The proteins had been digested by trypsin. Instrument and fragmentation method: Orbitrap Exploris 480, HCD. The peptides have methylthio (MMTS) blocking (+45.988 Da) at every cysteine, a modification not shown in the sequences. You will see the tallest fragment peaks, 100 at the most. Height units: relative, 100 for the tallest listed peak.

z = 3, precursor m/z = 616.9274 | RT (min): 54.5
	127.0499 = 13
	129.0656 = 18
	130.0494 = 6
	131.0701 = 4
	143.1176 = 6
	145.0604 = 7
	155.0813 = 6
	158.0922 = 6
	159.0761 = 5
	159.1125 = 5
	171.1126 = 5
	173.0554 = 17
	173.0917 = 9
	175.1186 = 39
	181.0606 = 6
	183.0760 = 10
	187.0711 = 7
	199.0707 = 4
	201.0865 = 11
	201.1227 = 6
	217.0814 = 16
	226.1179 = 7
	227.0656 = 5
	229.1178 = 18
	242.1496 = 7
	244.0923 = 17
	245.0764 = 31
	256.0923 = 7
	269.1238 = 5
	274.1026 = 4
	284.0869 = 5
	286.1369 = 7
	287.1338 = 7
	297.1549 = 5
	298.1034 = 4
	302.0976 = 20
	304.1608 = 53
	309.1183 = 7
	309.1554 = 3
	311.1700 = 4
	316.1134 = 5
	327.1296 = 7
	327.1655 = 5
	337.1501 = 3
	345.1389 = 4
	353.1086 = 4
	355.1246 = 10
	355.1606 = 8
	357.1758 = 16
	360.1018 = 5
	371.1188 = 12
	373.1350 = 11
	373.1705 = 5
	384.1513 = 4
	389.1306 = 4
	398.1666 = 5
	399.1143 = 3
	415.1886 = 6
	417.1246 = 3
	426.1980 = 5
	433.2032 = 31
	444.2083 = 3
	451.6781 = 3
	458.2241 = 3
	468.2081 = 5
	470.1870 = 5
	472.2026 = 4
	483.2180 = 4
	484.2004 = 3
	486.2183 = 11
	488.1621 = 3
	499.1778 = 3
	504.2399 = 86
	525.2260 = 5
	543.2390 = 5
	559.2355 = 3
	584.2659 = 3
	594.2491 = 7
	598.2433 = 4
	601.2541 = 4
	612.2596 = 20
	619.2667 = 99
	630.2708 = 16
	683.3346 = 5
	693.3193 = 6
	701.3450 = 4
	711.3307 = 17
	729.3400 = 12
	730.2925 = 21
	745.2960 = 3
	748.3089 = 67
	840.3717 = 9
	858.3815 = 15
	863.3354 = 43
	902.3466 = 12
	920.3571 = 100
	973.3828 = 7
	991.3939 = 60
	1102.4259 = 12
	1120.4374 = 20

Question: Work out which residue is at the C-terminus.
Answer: The residue is arginine (R).

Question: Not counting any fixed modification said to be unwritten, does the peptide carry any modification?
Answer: No, none.

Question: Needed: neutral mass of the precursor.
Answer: Take the m/z, subtract 1.00728, multiply what remains by 3, and you get 1847.760 Da.

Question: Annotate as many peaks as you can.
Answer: y1 = 175.1186, y2 = 304.1608, y3 = 433.2032, y4 = 504.2399, y5 = 619.2667, y6 = 748.3089, y7 = 863.3354, y8 = 920.3571, y9 = 991.3939, y10 = 1120.4374, b2 = 129.0656, b3 = 242.1496, b4 = 357.1758, b5 = 486.2183, b6 = 543.2390, b7 = 630.2708, b8 = 729.3400, b9 = 858.3815, y1-NH3 = 158.0922, y2-NH3 = 287.1338, y3-H2O = 415.1886, y5-H2O = 601.2541, y6-H2O = 730.2925, y8-H2O = 902.3466, y8-H2O 2+ = 451.6781, y9-H2O = 973.3828, y10-H2O = 1102.4259, b5-H2O = 468.2081, b6-H2O = 525.2260, b7-H2O = 612.2596, b8-H2O = 711.3307, b9-H2O = 840.3717, a5 = 458.2241, a8 = 701.3450, int GS-H2O = 127.0499, int GL-CO = 143.1176, int GS = 145.0604, int EG-CO = 159.0761, int GL = 171.1126, int GD = 173.0554, int EA-CO = 173.0917, int EA-H2O = 183.0760, int EG = 187.0711, int EA = 201.0865, int LD-CO = 201.1227, int DE-CO = 217.0814, int DE-H2O = 227.0656, int LD = 229.1178, int AGD = 244.0923, int DE = 245.0764, int EGS-H2O = 256.0923, int EGS = 274.1026, int DEG-H2O = 284.0869, int GLD = 286.1369, int EDA-H2O = 298.1034, int DEG = 302.0976, int EDA = 316.1134, int DED = 360.1018, int EAGD = 373.1350, int EGSV = 373.1705, int DEGS = 389.1306, int GDED = 417.1246

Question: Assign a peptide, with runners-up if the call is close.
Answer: AGLDEGSVEAGDEDAEER [confident, 99%]

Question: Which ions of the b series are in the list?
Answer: b2, b3, b4, b5, b6, b7, b8 and b9.

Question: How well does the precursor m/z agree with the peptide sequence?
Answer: With a calculated m/z of 616.9292, the error comes to -2.9 ppm.